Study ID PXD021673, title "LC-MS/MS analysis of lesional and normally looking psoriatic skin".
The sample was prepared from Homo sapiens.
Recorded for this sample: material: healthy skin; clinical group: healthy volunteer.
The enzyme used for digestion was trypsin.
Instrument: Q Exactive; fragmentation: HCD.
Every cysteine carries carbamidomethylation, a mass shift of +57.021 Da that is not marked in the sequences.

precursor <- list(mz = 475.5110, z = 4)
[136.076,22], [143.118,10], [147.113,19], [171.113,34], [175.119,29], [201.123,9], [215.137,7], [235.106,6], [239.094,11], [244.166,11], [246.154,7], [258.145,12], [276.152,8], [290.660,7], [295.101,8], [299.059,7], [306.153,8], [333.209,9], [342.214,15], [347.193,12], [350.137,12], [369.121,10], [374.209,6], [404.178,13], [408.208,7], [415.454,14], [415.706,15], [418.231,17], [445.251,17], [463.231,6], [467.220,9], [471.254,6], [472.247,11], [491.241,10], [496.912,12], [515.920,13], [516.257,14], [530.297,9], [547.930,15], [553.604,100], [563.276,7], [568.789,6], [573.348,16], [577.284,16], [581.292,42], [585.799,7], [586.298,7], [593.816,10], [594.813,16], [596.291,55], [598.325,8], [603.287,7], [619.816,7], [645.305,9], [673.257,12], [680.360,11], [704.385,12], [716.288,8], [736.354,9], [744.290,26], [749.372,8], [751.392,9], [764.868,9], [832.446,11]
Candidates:
#1 RKPDTIEVQQMKAQAR 0.99
Molecular formula: C79H139N27O25S
Calculated monoisotopic mass: 1898.0156 Da
Error: -0.4 ppm
Intensity explained: 20%
Cleavages seen: 10 of 15
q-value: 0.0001
Measured neutral mass: 1898.015 Da
Order not fixed by the main ion series: R1-T5, V8-Q9
Assignments:
[136.076,22] (n/a), [143.118,10] (n/a), [147.113,19] (n/a), [171.113,34] (n/a), [175.119,29] (y1), [201.123,9] (n/a), [215.137,7] (n/a), [235.106,6] (n/a), [239.094,11] (n/a), [244.166,11] (n/a), [246.154,7] (y2), [258.145,12] (n/a), [276.152,8] (n/a), [290.660,7] (b5-H2O²⁺), [295.101,8] (n/a), [299.059,7] (n/a), [306.153,8] (n/a), [333.209,9] (n/a), [342.214,15] (n/a), [347.193,12] (n/a), [350.137,12] (n/a), [369.121,10] (n/a), [374.209,6] (y3), [404.178,13] (n/a), [408.208,7] (y7-NH3²⁺), [415.454,14] (n/a), [415.706,15] (n/a), [418.231,17] (n/a), [445.251,17] (y4), [463.231,6] (n/a), [467.220,9] (n/a), [471.254,6] (precursor-NH3⁴⁺), [472.247,11] (y8-NH3²⁺), [491.241,10] (n/a), [496.912,12] (n/a), [515.920,13] (n/a), [516.257,14] (n/a), [530.297,9] (y9²⁺), [547.930,15] (n/a), [553.604,100] (n/a), [563.276,7] (n/a), [568.789,6] (n/a), [573.348,16] (y5), [577.284,16] (n/a), [581.292,42] (n/a), [585.799,7] (y10-H2O²⁺), [586.298,7] (y10-NH3²⁺), [593.816,10] (n/a), [594.813,16] (y10²⁺), [596.291,55] (n/a), [598.325,8] (b5), [603.287,7] (n/a), [619.816,7] (n/a), [645.305,9] (n/a), [673.257,12] (n/a), [680.360,11] (n/a), [704.385,12] (y6), [716.288,8] (n/a), [736.354,9] (n/a), [744.290,26] (n/a), [749.372,8] (n/a), [751.392,9] (n/a), [764.868,9] (n/a), [832.446,11] (y7)